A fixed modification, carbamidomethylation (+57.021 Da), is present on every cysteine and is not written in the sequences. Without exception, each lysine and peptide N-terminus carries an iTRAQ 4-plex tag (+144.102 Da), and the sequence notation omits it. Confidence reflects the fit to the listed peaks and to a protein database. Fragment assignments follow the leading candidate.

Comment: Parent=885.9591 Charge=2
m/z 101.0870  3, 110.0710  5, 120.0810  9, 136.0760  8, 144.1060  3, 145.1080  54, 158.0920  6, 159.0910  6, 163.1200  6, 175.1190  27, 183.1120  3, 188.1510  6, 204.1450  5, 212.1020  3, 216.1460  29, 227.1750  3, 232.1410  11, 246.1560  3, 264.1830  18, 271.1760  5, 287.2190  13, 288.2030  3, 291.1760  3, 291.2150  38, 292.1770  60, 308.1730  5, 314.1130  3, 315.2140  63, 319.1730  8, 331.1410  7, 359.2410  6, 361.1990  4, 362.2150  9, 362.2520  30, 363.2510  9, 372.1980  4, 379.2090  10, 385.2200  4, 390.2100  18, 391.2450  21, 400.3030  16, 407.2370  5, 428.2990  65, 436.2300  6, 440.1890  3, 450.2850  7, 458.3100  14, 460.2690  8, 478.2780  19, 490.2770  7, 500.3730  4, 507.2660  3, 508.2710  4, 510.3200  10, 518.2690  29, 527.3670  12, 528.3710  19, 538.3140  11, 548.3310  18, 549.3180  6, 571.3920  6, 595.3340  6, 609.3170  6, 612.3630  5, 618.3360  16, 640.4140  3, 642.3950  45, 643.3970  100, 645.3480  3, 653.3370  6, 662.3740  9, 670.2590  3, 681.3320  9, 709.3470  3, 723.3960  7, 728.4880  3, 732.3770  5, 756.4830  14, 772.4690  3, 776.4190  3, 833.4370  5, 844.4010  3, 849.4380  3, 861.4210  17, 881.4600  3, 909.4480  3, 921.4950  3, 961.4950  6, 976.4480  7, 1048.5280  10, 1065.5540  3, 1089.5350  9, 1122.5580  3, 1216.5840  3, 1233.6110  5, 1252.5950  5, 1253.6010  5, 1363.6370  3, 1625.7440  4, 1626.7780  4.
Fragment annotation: y1 +K = 291.2150; y2 +A = 362.2520; y3 +W = 548.3310; y4 +N = 662.3740; y5 +N = 776.4190; y6 +G = 833.4370; y8 +GA = 961.4950; y9 +S = 1048.5280; y11 +GQ = 1233.6110; b1 +F = 292.1770; b2 +V = 391.2450; b3 +F = 538.3140; b4 +G = 595.3340; b5 +Q = 723.3960; y4-NH3 = 645.3480; y11-NH3 = 1216.5840; b7-H2O = 849.4380; a1 = 264.1830; a2 = 363.2510; a3 = 510.3200; imm. F = 120.0810; imm. W = 159.0910; whole tag = 145.1080
Suggested sequence: FVFGQSGAGNNWAK [99%]
Molecular formula: C76[13C]6H119N21[15N]2O21
Calculated mass: 1769.9093 Da
Precursor mass error: -3.2 ppm
Share of listed intensity explained: 30%
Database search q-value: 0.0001
Observed mass: 1769.904 Da

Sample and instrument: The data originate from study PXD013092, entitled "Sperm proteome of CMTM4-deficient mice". The sample was obtained from Mus musculus. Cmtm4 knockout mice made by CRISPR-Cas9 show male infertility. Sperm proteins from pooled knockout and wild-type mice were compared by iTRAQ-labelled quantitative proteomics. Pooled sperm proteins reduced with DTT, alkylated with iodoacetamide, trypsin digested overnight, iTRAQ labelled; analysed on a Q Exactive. The sample: material: sperm; itraq mix: Cmtm4 knockout and wild type. Proteolysis: trypsin. The mass spectrometer was Q Exactive.